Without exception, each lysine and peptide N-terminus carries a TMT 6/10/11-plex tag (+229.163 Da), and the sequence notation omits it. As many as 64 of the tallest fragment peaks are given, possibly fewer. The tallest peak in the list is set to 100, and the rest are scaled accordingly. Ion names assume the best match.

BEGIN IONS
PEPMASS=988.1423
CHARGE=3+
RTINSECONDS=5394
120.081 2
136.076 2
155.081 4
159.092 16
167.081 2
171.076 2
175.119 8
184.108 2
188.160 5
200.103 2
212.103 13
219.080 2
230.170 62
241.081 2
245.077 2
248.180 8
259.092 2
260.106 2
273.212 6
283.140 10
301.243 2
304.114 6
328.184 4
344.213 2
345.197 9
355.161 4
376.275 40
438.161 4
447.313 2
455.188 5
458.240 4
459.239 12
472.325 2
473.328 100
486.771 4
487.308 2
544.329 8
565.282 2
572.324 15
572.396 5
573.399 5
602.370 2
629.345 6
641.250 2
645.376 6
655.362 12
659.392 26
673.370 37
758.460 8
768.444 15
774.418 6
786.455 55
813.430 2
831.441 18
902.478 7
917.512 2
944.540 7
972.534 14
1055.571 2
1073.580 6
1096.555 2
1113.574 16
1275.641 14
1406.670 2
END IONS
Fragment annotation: 376.275 -> y1, 473.328 -> y2, 602.370 -> y3, 659.392 -> y4, 774.418 -> y5, 831.441 -> y6, 902.478 -> y7, 1113.574 -> y9, 345.197 -> b1, 459.239 -> b2, 572.324 -> b3, 673.370 -> b4, 786.455 -> b5, 972.534 -> b6, 1073.580 -> b7, 1275.641 -> b9, 1406.670 -> b10, 813.430 -> y6-H2O, 1096.555 -> y9-NH3, 655.362 -> b4-H2O, 768.444 -> b5-H2O, 1055.571 -> b7-H2O, 544.329 -> a3, 645.376 -> a4, 758.460 -> a5, 944.540 -> a6, 184.108 -> int PN-CO, 200.103 -> int QA, 212.103 -> int PN, 245.077 -> int ED, 260.106 -> int MQ, 283.140 -> int PNA, 304.114 -> int TSD, 455.188 -> int PNAGD, 159.092 -> immonium W, 230.170 -> whole tag
Top hit: DNLTLWTSDMQAEDPNAGDGEPK (confident, 99%)
Modified residues: only the fixed ones
Chemical formula: C120[13C]8H198N30[15N]2O46S
Bond coverage: 17 of 22
Protein: Isoform D of 14-3-3 protein epsilon (14-3-3epsilon, P92177-1)
Residues: 226-248
Taxon: Drosophila melanogaster
Order taken from the database: S8-D9, Q11-D14, P15-N16

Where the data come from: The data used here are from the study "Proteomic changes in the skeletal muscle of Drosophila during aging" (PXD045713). The specimen is from Drosophila melanogaster. Experimental condition: run type: fraction series; strain: w1118; material: thorax (skeletal muscle), male; mixed conditions: age 1 week and 8 weeks; fraction: 8. Proteolysis: trypsin. Setup: Orbitrap Fusion, HCD.